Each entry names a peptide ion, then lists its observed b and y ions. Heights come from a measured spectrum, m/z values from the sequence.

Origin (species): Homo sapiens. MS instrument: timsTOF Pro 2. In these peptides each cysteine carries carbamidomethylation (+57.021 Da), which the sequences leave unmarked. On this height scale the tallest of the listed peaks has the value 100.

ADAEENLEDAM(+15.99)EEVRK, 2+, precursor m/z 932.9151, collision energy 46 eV
258.108/100 b(3)
387.151/67 b(4)
402.282/48 y(3)
516.194/59 b(5)
531.325/53 y(4)
630.237/82 b(6)
660.367/33 y(5)
743.321/77 b(7)
807.403/25 y(6)
872.363/34 b(8)
878.440/43 y(7)
987.390/39 b(9)
993.467/27 y(8)
1122.510/29 y(9)
1235.594/75 y(10)
1349.637/38 y(11)
1463.548/30 b(13)
1478.679/44 y(12)

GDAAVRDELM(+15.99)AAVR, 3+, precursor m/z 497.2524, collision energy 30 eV
315.130/58 b(4)
338.694/80 y(6)^2
345.224/87 y(3)
403.215/53 y(7)^2
414.198/100 b(5)
416.262/47 y(4)
538.779/73 y(9)^2
563.297/63 y(5)
588.314/57 y(10)^2
623.832/75 y(11)^2
659.351/95 y(12)^2
676.381/39 y(6)
685.326/48 b(7)
716.864/90 y(13)^2
814.369/15 b(8)
920.451/35 y(8)
927.453/60 b(9)
1074.488/29 b(10)

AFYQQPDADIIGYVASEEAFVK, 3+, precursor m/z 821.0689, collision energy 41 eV
382.176/54 b(3)
393.250/67 y(3)
405.206/65 y(7)^2
593.329/86 y(5)
638.293/46 b(5)
809.404/21 y(7)
880.441/100 y(8)
1036.437/63 b(9)
1142.573/56 y(10)
1149.521/47 b(10)
1199.594/56 y(11)
1319.627/56 b(12)

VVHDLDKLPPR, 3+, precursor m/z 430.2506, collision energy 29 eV
336.203/49 b(3)
369.224/69 y(3)
451.230/72 b(4)
482.309/99 y(4)
545.804/91 y(9)^2
610.404/66 y(5)
679.341/100 b(6)
725.430/82 y(6)
953.541/45 y(8)

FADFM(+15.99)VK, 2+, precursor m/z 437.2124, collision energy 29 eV
246.181/82 y(2)
334.140/77 b(3)
540.285/68 y(4)
655.312/54 y(5)
726.349/100 y(6)

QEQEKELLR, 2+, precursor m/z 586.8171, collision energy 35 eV
288.203/40 y(2)
386.167/51 b(3)
401.287/40 y(3)
515.210/60 b(4)
530.330/100 y(4)
658.425/31 y(5)
787.467/24 y(6)
915.526/41 y(7)

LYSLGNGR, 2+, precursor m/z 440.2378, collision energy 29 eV
277.155/26 b(2)
346.183/60 y(3)
364.187/40 b(3)
403.205/44 y(4)
516.289/52 y(5)
603.321/100 y(6)
766.384/76 y(7)

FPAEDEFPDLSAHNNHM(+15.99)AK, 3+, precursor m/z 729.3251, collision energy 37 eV
445.208/88 b(4)
513.233/86 y(9)^2
560.235/100 b(5)
569.775/81 y(10)^2
675.815/97 y(12)^2
728.823/38 b(13)^2
730.330/94 y(6)
749.349/82 y(13)^2
813.870/95 y(14)^2
836.346/51 b(7)
842.866/57 b(15)^2
871.384/52 y(15)^2
935.905/76 y(16)^2
938.426/87 y(8)
971.423/40 y(17)^2
1019.950/55 y(18)^2
1025.458/8 y(9)
1048.426/11 b(9)
1161.510/37 b(10)
1350.622/10 y(12)